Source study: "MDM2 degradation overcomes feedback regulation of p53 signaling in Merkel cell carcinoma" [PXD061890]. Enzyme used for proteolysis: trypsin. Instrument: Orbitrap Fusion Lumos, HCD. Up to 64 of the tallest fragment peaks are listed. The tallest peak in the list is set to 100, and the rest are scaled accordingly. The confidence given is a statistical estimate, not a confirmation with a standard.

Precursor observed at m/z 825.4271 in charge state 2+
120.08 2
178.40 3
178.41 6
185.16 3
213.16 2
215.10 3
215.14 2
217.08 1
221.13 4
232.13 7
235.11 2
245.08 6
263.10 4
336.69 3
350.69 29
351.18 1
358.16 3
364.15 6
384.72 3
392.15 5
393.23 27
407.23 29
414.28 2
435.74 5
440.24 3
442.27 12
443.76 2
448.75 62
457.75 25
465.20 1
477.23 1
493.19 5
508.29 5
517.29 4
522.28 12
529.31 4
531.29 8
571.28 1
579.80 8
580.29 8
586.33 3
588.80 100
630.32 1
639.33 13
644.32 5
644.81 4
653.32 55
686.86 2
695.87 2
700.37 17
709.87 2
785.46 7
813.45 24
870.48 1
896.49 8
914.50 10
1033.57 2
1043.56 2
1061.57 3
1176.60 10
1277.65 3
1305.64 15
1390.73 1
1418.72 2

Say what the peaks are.
- 232.13: y2 +VN
- 442.27: b1 +[TMTpro]-H
- 529.31: b2 +S
- 586.33: b3 +G
- 700.37: b4 +N
- 813.45: b5 +I
- 914.50: b6 +T
- 457.75: b6 2+
- 1061.57: b7 +F
- 531.29: b7 2+
- 1176.60: b8 +D
- 588.80: b8 2+
- 1305.64: b9 +E
- 653.32: b9 2+
- 1418.72: b10 +I
- 709.87: b10 2+
- 215.10: y2-NH3
- 896.49: b6-H2O
- 448.75: b6-H2O 2+
- 1043.56: b7-H2O
- 522.28: b7-H2O 2+
- 579.80: b8-H2O 2+
- 580.29: b8-NH3 2+
- 644.32: b9-H2O 2+
- 644.81: b9-NH3 2+
- 414.28: a1
- 785.46: a5
- 1033.57: a7
- 1277.65: a9
- 1390.73: a10
- 185.16: IV-CO internal
- 213.16: IV internal
- 215.14: IT internal
- 217.08: DE-CO internal
- 235.11: FD-CO internal
- 245.08: DE internal
- 263.10: FD internal
- 358.16: DEI internal
- 364.15: TFD internal
- 392.15: FDE internal
- 477.23: ITFD internal
- 493.19: TFDE internal
- 120.08: immonium F

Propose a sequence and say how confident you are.
[TMTpro]-HSGNITFDEIVN (99%)

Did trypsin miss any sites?
None present.